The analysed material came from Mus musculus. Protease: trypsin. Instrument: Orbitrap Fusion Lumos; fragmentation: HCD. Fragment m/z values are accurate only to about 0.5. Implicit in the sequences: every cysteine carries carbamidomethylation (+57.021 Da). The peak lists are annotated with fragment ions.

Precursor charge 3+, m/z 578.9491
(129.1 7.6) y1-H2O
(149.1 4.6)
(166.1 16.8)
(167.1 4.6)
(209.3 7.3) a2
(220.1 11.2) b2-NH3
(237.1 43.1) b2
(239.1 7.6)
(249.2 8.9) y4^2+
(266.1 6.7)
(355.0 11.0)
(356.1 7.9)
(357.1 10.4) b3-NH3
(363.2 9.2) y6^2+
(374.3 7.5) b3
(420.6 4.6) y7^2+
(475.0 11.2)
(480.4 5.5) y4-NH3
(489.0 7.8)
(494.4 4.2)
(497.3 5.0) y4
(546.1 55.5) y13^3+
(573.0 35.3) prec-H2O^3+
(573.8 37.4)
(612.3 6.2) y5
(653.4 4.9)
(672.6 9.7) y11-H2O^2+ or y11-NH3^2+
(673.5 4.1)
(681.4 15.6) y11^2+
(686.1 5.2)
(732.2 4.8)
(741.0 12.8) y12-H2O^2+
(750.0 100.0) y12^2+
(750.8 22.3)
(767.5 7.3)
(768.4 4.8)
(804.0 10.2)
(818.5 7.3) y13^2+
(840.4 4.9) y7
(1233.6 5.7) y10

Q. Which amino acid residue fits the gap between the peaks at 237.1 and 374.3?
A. The gap is 137.2, which matches histidine (H), residue mass 137.1.

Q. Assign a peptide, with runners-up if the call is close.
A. VHHQTYEDIDRHGK
Confidence in the match: 99%

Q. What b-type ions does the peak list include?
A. b2 and b3.

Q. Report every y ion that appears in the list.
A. y4, y5, y6, y7, y10, y11, y12 and y13.